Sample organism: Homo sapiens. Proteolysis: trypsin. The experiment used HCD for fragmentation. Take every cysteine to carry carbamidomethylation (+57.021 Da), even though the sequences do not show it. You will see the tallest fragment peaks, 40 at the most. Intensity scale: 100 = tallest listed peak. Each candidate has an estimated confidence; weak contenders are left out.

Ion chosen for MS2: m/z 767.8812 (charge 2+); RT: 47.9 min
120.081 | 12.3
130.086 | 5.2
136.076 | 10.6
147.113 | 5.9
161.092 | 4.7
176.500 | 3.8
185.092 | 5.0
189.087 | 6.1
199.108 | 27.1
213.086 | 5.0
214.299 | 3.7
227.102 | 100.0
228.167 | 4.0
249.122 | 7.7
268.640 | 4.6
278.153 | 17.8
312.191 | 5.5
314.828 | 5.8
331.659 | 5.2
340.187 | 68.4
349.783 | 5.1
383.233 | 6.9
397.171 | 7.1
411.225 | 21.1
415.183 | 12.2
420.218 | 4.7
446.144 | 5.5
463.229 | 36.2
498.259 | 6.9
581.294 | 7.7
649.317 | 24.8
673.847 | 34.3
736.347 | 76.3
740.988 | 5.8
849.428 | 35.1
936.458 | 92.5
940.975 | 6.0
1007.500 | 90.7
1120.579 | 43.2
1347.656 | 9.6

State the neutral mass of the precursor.
M = (m/z − 1.00728) × 2 = 1533.748 Da.

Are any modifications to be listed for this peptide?
The answer is no.

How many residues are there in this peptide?
14 amino acid residues.

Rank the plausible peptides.
TSPEIASLSWGQMK (confidence 0.99)

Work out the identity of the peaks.
147.113	y1
278.153	y2
463.229	y4
649.317	y5
736.347	y6
849.428	y7
936.458	y8
1007.500	y9
1120.579	y10
673.847	y12++
189.087	b2
415.183	b4
130.086	y1-NH3
397.171	b4-H2O
581.294	b6-H2O
161.092	a2
185.092	int. SP
199.108	int. PE-CO
227.102	int. PE
340.187	int. PEI
411.225	int. PEIA
498.259	int. PEIAS

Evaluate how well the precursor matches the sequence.
The calculated m/z comes out at 767.8821, for an error of -1.2 ppm.

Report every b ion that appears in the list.
b2 and b4.

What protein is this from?
Mth938 domain-containing protein (AAMDC, Q9H7C9), residues 2 to 15.